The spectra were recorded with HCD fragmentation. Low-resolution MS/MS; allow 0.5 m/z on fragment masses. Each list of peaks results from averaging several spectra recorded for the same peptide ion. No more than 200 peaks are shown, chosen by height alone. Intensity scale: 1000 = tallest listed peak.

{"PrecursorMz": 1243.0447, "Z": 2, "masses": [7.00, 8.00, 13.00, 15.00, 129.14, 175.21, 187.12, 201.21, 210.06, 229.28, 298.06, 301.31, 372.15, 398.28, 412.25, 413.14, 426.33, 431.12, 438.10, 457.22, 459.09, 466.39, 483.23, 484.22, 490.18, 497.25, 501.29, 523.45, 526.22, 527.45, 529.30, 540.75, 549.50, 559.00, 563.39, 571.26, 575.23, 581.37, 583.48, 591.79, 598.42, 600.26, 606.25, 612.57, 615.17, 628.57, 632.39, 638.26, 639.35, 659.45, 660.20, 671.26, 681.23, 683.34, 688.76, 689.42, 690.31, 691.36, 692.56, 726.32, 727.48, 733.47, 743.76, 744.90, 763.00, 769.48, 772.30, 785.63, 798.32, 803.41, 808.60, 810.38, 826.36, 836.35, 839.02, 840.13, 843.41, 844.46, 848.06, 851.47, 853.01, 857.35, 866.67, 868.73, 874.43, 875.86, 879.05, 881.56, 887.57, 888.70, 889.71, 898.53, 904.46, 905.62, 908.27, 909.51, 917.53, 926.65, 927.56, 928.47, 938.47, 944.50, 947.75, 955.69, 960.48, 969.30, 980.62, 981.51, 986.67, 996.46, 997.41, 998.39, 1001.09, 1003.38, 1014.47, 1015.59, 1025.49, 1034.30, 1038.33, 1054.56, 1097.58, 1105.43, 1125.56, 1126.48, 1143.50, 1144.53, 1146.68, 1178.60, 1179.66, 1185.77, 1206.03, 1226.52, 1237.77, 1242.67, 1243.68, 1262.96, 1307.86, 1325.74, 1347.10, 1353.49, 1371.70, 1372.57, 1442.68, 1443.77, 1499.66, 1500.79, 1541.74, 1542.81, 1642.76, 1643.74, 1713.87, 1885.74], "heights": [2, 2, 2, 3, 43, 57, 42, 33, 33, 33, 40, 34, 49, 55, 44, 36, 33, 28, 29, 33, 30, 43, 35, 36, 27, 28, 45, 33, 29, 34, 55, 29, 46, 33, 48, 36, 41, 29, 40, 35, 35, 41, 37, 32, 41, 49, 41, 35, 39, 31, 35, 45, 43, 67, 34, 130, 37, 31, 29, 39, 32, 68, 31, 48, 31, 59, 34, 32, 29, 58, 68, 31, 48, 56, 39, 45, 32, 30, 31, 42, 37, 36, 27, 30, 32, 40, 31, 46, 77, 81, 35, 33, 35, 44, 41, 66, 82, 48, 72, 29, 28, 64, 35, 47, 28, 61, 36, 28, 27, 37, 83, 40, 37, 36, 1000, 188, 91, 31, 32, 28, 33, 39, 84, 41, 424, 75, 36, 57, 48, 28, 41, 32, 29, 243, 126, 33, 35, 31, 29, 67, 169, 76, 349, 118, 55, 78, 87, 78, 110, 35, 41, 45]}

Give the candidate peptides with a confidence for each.
VENGEAGDATVAEVEPNNGGGGGGGDR, probability 0.99

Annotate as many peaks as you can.
  175.21 y1
  201.21 a2
  229.28 b2
  529.30 b5
  575.23 y7
  600.26 b6
  632.39 y8
  639.35 b7-H2O
  689.42 y9
  690.31 y9 M+1
  772.30 b8
  803.41 y10
  826.36 b9-NH3
  843.41 b9
  917.53 y11
  944.50 b10
  996.46 y12-H2O
  997.41 y12-NH3
  998.39 y12-NH3 M+1
  1014.47 y12
  1025.49 b11-H2O
  1097.58 b12-NH3
  1125.56 y13-H2O
  1143.50 y13
  1144.53 y13 M+1
  1226.52 b13-NH3
  1325.74 b14-NH3
  1371.70 y15
  1372.57 y15 M+1
  1442.68 y16
  1443.77 y16 M+1
  1541.74 y17
  1542.81 y17 M+1
  1642.76 y18
  1643.74 y18 M+1
  1713.87 y19

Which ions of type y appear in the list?
y1, y7, y8, y9, y10, y11, y12, y13, y15, y16, y17, y18 and y19.

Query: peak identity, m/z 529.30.
The signal at m/z 529.30 is annotated b5: the first 5 residues (VENGE), charge 1+.